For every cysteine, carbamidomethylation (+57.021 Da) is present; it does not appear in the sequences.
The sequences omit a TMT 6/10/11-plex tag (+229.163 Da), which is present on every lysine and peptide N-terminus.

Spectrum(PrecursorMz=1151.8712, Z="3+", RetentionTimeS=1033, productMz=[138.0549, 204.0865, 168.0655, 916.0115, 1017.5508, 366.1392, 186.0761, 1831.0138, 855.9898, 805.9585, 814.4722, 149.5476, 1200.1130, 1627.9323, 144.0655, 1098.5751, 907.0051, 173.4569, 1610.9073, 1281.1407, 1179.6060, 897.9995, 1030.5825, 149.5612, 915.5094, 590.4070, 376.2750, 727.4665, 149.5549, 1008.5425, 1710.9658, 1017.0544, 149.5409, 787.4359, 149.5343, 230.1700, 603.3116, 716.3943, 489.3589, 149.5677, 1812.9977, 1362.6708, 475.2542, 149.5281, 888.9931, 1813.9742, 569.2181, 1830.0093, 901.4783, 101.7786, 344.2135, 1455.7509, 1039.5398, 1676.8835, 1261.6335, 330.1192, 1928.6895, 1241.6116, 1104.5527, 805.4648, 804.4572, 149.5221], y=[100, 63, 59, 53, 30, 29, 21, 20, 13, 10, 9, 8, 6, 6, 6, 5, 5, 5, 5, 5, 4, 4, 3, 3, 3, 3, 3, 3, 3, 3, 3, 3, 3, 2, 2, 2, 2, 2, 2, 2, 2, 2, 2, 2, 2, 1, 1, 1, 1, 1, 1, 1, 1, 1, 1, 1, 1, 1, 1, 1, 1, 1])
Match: NMQIAN[Glycan:HexNAc5Hex5]HTLK - strong
Cleavages seen: 9 of 9; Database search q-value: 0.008; Source protein: Angiotensin-converting enzyme (ACE, P12821); Measured neutral mass: 3452.592 Da; Residues whose order the peaks leave open: none
Marked peaks: ox HexNAc fragment 138.0549, ox HexNAc fragment 144.0655, ox HexNAc-2H2O 168.0655, ox HexNAc-H2O 186.0761, ox HexNAc 204.0865, cleaved tag 230.1700, b1 344.2135, ox HexHexNAc 366.1392, y1 376.2750, b2 475.2542, y2 489.3589, y3 590.4070, b3 603.3116, b4 716.3943, y4 727.4665, b5 787.4359, Y0++ 814.4722, b6 901.4783, Y1++ 916.0115, Y2++ 1017.5508, Y3++ 1098.5751, Y4++ 1179.6060, Y0 1627.9323, Y1 1831.0138

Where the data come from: The sample originates from Homo sapiens. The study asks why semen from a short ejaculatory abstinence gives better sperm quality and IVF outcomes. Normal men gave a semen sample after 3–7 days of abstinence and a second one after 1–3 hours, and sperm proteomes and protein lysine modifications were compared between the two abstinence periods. Recorded for this sample: material: sperm from semen; clinical group: normal. Protein digestion was performed with trypsin. Run on Orbitrap Fusion, fragmented with HCD.